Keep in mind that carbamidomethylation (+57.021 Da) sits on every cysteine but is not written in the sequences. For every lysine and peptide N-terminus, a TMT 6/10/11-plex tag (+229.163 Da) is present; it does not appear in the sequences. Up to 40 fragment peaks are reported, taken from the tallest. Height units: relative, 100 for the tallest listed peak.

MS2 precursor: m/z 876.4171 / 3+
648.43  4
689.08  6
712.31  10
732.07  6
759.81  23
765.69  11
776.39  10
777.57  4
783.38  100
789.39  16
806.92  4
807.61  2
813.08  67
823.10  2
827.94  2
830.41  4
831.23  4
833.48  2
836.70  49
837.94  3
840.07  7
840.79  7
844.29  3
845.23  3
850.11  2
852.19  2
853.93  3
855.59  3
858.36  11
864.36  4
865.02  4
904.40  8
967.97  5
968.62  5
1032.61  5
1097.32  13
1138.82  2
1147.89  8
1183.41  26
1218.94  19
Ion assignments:
b5 789.39
b9 2+ 648.43
b10 2+ 712.31
b11 2+ 776.39
b13 2+ 904.40
b14 2+ 968.62
b16 2+ 1097.32
b17 2+ 1147.89
b18 2+ 1183.41
b19 2+ 1218.94
Suggested sequence: AACEQLHQQQQQQQEETAAAT (0.99)
Precursor error: +1.9 ppm; From protein: Transcriptional activator protein Pur-alpha (PURA, Q00577); Taxon: Homo sapiens; Neutral mass: 2626.229 Da

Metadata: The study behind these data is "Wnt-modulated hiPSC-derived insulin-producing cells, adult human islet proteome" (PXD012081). The sample was prepared from Homo sapiens. Experimental condition: run type: fraction series; material: hiPSC-derived pancreatic endocrine cells and adult pancreatic islets (mixed in TMT pool); extract: basic pH reversed-phase peptide fraction. enzyme=trypsin. Peptides were fragmented with CID and the spectra were recorded on Orbitrap Fusion. Low-resolution MS/MS; allow 0.5 m/z on fragment masses.